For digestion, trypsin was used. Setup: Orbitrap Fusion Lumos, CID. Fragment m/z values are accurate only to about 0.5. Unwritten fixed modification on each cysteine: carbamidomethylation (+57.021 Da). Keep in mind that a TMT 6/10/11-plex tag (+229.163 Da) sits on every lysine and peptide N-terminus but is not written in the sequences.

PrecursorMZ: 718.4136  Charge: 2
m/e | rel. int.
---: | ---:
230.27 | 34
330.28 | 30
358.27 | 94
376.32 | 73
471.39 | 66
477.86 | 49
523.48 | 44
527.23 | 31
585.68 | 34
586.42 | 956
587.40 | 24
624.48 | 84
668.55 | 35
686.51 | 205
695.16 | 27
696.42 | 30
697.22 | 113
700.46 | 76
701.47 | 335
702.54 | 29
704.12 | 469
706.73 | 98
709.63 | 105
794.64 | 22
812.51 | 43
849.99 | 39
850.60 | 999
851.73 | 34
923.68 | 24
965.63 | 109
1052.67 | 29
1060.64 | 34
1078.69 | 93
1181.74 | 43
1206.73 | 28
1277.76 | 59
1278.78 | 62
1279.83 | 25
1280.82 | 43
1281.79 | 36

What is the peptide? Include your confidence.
{"QIDPETFK": "99%"}

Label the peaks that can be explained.
a1 330.28 | b1 358.27 | y1 376.32 | b2 471.39 | y2 523.48 | b3 586.42 | b3 isotope 587.40 | y3 624.48 | p-H2O++ 709.63 | b5-H2O 794.64 | b5 812.51 | y5 850.60 | y5 isotope 851.73 | y6 965.63 | y7 1078.69

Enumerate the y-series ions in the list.
y1, y2, y3, y5, y6 and y7.

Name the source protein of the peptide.
DENN domain-containing protein 3 (DENND3, A2RUS2), residues 683 to 690.

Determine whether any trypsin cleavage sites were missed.
No.

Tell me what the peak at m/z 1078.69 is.
m/z 1078.69 is y7: the last 7 residues (IDPETFK), charge 1+.